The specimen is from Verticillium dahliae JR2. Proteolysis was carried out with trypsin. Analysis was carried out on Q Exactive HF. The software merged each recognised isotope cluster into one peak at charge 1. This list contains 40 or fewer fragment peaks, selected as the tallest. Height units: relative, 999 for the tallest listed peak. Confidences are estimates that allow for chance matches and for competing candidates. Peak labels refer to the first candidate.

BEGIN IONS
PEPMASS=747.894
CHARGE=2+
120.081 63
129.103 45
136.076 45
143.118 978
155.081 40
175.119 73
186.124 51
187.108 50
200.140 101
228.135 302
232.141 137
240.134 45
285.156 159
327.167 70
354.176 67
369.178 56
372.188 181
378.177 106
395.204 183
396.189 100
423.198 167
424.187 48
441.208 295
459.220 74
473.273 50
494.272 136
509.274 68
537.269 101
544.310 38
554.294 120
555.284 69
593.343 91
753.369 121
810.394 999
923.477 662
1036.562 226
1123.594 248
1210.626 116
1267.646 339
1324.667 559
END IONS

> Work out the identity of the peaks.
y1 +R 175.12, y2 +G 232.14, y3 +Y 395.20, y4 +V 494.27, y5 +V 593.34, y6 +C[Carbamidomethyl] 753.37, y7 +G 810.39, y8 +L 923.48, y9 +L 1036.56, y10 +S 1123.59, y11 +S 1210.63, y12 +G 1267.65, y13 +G 1324.67, b2 +[Carbamidomethyl]-LG 228.14, b3 +G 285.16, b4 +S 372.19, b5 +S 459.22, y3-NH3 378.18, b4-H2O 354.18, b5-H2O 441.21, b6-H2O 554.29, a1 143.12, a2 200.14, imm(Y) 136.08

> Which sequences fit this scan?
[Carbamidomethyl]-LGGSSLLGC[Carbamidomethyl]VVYGR
Match confidence: 85%
Also possible: nothing close